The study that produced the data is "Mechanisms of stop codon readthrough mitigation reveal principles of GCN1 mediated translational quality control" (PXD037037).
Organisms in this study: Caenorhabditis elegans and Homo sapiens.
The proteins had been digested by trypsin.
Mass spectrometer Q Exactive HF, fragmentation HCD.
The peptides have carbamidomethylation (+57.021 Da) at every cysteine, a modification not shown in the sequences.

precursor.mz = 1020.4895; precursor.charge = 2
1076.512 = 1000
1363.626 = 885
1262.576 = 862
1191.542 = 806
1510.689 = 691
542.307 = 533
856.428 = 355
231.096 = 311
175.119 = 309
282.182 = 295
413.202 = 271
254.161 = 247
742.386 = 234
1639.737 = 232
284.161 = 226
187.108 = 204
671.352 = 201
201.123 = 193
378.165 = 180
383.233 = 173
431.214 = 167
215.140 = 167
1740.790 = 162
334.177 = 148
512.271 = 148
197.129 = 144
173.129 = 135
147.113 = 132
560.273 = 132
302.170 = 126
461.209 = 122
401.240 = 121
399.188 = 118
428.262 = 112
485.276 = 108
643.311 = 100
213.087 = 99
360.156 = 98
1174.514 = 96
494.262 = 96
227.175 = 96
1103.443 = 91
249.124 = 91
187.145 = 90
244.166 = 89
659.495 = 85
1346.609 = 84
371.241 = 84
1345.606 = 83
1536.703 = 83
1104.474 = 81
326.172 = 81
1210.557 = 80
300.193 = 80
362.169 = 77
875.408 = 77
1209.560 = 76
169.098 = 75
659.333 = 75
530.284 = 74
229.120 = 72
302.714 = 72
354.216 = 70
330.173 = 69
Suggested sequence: VSLTEFTADGYNAEGGGPVR (99%)
Molecular formula: C88H134N24O32; Theoretical neutral mass: 2038.9596 Da; Share of listed intensity explained: 79%; From protein: MAM domain-containing protein (mlt-9, Q9U3K3); Protein's organism: Caenorhabditis elegans; Neutral mass: 2038.964 Da; Stretches of unproven order: V1-S2, G10-Y11, P18-V19
Fragment assignments: b2-H2O = 169.098, int. SL-CO = 173.129, y1 = 175.119, b2 = 187.108, int. LT-CO = 187.145, int. PV = 197.129, int. SL = 201.123, int. TE-H2O = 213.087, int. LT = 215.140, int. TE = 231.096, int. FT = 249.124, b3-H2O = 282.182, int. SLT-H2O = 284.161, b3 = 300.193, int. SLT = 302.170, y3-NH3 = 354.216, int. TEF-H2O = 360.156, y3 = 371.241, int. TEF = 378.165, b4-H2O = 383.233, b4 = 401.240, y4 = 428.262, int. SLTE = 431.214, b5-H2O = 512.271, b5 = 530.284, y6 = 542.307, y7 = 671.352, y8 = 742.386, y9 = 856.428, y11 = 1076.512, y12-NH3 = 1174.514, y12 = 1191.542, y13 = 1262.576, y14-H2O = 1345.606, y14-NH3 = 1346.609, y14 = 1363.626, y15 = 1510.689, y16 = 1639.737, y17 = 1740.790